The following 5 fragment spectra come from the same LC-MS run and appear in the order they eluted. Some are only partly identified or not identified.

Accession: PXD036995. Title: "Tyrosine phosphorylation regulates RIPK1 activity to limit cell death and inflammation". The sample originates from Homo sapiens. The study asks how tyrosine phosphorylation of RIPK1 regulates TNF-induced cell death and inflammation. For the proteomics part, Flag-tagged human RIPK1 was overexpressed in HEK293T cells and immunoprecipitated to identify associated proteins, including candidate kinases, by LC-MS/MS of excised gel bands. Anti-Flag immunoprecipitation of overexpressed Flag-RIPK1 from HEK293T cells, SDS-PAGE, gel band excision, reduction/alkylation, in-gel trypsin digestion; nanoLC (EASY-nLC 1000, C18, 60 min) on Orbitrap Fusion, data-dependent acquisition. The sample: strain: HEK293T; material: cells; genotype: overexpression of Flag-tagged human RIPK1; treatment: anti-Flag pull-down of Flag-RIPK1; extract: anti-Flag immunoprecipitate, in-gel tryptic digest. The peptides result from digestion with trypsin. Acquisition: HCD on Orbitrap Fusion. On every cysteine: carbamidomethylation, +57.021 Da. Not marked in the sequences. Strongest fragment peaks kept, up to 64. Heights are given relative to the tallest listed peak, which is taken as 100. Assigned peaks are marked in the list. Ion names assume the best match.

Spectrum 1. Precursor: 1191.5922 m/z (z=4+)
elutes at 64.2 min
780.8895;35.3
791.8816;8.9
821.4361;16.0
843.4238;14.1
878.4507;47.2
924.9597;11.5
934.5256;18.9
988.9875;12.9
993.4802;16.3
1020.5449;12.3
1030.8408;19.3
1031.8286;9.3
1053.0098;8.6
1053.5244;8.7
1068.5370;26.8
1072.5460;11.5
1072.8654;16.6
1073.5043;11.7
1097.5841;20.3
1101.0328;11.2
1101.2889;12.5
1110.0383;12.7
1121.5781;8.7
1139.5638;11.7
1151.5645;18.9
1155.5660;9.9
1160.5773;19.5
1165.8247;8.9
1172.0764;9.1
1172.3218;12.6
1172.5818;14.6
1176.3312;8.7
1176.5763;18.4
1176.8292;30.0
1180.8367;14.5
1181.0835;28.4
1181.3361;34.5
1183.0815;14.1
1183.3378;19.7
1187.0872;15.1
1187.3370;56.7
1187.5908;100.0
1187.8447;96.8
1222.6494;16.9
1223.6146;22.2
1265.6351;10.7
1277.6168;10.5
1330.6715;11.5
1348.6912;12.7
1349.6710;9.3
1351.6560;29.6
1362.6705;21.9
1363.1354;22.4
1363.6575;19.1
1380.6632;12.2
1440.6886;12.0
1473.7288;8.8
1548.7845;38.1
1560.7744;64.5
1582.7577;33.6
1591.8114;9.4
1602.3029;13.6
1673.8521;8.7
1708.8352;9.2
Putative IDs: none found

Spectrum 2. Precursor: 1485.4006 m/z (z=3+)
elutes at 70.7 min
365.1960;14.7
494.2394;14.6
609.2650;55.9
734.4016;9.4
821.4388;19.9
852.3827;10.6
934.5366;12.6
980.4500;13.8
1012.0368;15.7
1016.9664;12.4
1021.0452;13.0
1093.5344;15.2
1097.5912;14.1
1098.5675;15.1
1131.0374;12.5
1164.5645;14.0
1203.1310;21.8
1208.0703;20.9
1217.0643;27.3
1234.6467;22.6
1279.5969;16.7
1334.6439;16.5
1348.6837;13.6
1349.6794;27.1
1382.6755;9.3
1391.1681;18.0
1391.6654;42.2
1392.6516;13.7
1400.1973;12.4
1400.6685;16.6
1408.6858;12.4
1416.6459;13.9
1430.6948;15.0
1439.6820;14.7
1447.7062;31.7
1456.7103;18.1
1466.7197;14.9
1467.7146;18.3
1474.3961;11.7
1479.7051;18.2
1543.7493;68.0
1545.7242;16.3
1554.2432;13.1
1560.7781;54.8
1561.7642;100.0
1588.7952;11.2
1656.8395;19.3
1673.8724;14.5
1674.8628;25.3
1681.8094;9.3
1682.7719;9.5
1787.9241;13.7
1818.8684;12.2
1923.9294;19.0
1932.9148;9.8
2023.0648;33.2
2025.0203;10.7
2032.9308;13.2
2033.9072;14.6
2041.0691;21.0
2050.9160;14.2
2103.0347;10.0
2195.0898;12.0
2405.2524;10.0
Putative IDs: no peptide assigned

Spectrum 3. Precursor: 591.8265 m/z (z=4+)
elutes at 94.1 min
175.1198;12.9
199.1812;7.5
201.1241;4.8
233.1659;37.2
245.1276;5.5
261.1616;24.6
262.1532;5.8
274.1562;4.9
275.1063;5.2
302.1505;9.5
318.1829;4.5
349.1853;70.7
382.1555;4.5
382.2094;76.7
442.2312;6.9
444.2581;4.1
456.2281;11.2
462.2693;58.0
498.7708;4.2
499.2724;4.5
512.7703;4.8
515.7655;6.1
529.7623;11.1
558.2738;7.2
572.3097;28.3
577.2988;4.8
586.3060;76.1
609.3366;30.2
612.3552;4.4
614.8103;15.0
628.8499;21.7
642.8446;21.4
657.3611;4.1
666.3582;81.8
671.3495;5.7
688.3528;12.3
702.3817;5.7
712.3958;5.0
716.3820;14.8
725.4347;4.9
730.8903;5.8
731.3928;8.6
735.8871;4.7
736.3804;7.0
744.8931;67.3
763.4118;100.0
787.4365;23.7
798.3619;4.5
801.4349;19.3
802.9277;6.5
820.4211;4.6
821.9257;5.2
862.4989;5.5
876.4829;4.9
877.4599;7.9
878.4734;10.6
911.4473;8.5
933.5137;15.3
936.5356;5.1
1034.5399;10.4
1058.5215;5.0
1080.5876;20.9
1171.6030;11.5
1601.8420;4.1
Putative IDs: none found

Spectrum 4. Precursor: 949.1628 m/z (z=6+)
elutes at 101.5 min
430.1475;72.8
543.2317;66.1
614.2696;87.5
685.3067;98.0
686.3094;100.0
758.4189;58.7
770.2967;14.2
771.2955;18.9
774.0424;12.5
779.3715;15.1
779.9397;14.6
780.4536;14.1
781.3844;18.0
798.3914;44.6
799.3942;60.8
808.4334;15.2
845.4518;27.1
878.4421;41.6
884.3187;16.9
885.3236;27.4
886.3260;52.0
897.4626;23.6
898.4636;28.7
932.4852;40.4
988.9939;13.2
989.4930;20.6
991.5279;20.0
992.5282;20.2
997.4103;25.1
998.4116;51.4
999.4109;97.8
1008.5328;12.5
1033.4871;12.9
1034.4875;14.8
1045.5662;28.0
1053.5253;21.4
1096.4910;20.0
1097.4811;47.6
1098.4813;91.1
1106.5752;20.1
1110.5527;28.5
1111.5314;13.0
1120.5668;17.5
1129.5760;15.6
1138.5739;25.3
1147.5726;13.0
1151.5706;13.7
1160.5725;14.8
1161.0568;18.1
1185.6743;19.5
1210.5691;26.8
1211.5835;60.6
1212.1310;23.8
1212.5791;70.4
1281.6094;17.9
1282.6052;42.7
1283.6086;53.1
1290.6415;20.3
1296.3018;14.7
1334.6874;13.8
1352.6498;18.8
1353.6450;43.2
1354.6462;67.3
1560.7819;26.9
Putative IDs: unknown

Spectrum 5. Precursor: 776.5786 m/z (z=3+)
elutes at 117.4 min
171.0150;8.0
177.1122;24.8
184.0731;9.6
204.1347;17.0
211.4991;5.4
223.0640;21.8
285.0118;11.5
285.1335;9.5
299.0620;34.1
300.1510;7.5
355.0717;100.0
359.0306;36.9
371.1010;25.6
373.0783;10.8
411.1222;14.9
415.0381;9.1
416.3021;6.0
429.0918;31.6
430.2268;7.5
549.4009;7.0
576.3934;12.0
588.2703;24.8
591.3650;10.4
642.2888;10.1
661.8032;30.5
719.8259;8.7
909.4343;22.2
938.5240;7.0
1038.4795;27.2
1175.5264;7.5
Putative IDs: no confident match